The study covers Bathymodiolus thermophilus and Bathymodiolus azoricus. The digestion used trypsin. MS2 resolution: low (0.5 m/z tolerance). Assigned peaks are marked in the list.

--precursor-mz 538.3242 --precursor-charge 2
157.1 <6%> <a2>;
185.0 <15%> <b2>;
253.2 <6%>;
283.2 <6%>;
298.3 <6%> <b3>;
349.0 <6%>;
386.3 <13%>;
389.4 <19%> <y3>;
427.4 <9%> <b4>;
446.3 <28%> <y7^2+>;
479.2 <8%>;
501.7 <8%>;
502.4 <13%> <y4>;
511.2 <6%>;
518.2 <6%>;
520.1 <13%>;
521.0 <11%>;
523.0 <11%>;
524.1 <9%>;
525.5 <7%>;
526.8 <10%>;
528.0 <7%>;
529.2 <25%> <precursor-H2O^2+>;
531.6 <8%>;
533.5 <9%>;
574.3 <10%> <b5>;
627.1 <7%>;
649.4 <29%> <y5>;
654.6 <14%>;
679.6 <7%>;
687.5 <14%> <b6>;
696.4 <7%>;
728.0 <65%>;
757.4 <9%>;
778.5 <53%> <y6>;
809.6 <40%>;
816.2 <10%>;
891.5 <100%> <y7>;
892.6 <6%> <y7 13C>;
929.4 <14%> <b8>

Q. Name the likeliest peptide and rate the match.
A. ALLEFIELK (prob. 99%)

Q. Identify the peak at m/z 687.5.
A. The signal at m/z 687.5 corresponds to b6, namely the first 6 residues (ALLEFI), charge 1+.

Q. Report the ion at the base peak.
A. You are looking at y7 at m/z 891.5, which corresponds to the last 7 residues (LEFIELK), charge 1+.

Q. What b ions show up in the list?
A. b2, b3, b4, b5, b6 and b8.